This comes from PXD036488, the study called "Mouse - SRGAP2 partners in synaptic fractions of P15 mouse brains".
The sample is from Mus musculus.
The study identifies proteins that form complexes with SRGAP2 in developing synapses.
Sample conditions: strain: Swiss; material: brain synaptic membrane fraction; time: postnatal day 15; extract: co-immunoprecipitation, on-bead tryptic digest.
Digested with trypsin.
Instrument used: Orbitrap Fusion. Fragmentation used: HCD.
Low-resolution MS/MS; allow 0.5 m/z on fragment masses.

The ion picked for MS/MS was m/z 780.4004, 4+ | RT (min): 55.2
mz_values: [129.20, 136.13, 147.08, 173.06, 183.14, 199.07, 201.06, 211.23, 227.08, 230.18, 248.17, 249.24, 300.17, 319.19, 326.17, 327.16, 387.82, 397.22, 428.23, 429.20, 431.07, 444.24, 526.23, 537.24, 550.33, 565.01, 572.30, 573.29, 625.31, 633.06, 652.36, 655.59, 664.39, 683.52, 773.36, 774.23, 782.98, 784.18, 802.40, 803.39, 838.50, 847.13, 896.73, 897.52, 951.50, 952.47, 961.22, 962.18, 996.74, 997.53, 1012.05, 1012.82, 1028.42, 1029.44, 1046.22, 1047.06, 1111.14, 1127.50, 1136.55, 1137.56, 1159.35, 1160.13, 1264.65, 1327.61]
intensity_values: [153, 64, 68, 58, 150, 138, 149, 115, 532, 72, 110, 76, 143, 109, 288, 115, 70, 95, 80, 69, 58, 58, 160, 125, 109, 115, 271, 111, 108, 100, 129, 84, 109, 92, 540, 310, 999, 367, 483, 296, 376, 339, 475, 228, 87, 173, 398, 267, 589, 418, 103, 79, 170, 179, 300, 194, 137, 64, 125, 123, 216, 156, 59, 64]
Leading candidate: TEKGLSSVPEVAEVEPTTKADQGLDFAATK (confidence 90%)
Calculated mass: 3117.5718 Da; Mass error: +0.2 ppm; Protein: Microtubule-associated protein 2 (Map2, P20357); Order taken from the database: T1-V8, P9-E10, E15-T17, A20-L24, F26-A27
Marked peaks:
147.08: y1 +K
248.17: y2 +T
319.19: y3 +A
537.24: y5 +FA
652.36: y6 +D
1136.55: y11
1264.65: y12 +K
633.06: y12²⁺
683.52: y13²⁺ +T
847.13: y16²⁺ +EPT
896.73: y17²⁺ +V
961.22: y18²⁺ +E
996.74: y19²⁺ +A
1046.22: y20²⁺ +V
1159.35: y22²⁺ +PE
773.36: y22³⁺
802.40: b8
1028.42: b10 +PE
1127.50: b11 +V
1327.61: b13 +AE
664.39: b13²⁺
129.20: y1-H2O
230.18: y2-H2O
803.39: b8 isotope